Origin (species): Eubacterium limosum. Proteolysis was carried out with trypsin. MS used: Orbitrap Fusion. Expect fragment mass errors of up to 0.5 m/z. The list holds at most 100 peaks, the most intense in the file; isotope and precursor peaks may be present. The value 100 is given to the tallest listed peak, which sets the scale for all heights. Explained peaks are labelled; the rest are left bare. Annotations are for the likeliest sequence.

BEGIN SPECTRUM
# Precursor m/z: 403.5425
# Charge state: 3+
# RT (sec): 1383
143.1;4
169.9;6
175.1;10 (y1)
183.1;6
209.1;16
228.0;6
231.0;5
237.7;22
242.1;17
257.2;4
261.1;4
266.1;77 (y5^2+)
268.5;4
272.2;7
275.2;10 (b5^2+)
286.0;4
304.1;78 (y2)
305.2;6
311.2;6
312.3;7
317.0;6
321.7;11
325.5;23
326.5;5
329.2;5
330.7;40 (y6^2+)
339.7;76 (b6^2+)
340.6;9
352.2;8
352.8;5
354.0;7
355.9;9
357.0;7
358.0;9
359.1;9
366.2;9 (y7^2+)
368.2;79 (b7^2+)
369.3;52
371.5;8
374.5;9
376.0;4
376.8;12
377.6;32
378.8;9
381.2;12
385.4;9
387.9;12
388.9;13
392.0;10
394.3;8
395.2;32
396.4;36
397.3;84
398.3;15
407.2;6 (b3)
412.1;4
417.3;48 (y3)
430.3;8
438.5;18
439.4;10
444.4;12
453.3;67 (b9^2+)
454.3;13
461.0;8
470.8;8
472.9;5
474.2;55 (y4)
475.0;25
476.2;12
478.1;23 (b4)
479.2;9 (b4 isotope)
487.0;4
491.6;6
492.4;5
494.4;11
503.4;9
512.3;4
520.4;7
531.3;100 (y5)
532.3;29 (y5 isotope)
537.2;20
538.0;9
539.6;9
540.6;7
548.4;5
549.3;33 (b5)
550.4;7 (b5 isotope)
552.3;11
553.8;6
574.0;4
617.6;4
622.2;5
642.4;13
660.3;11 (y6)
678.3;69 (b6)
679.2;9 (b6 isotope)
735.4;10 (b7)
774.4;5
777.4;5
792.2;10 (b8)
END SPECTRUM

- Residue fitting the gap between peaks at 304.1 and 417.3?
  Observed difference: 113.2. Matching residue: leucine or isoleucine (L/I). Residue mass: 113.1.

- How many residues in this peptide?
  11 amino acid residues.

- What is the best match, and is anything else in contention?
  KFMAAEGGIER
Conf.: confident

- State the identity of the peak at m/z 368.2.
  m/z 368.2 is assigned as b7^2+, that is, the first 7 residues (KFMAAEG), charge 2+.